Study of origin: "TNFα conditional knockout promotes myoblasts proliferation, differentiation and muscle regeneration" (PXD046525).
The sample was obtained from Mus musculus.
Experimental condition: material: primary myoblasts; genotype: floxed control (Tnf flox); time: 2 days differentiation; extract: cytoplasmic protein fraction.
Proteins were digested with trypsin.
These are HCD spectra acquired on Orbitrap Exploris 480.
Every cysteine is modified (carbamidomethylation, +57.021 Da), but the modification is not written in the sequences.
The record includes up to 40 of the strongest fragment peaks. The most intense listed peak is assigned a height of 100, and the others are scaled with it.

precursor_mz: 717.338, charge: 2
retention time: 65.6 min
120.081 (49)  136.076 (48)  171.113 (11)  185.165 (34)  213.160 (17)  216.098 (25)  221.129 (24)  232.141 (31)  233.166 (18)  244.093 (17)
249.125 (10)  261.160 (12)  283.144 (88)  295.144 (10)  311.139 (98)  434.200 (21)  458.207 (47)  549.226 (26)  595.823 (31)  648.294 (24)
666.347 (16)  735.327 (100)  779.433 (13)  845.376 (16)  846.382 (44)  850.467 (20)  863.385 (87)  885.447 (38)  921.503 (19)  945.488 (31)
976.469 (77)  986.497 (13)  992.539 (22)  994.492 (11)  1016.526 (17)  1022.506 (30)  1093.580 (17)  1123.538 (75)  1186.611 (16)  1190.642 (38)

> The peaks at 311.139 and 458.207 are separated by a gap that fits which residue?
The distance between the peaks is 147.068, which fits the residue mass of phenylalanine (F), 147.068.

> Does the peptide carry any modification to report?
No modifications to list.

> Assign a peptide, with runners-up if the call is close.
YFFLQSVDSDGR
Chance of being right: 0.99

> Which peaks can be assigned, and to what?
* 120.081 = immonium F
* 136.076 = immonium Y
* 216.098 = int(QS)
* 232.141 = y2
* 233.166 = int(FL-CO)
* 261.160 = int(FL)
* 283.144 = a2
* 295.144 = int(FF)
* 311.139 = b2
* 434.200 = y4
* 458.207 = b3
* 549.226 = y5
* 648.294 = y6
* 735.327 = y7
* 845.376 = y8-H2O
* 863.385 = y8
* 885.447 = b7
* 976.469 = y9
* 1123.538 = y10

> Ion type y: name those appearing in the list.
y2, y4, y5, y6, y7, y8, y9 and y10.

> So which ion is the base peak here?
The annotation at m/z 735.327 is y7, which stands for the last 7 residues (SVDSDGR), charge 1+.

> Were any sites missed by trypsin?
It has none.

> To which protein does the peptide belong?
Protein O-glucosyltransferase 3 (Poglut3, G5E897), residues 44 to 55.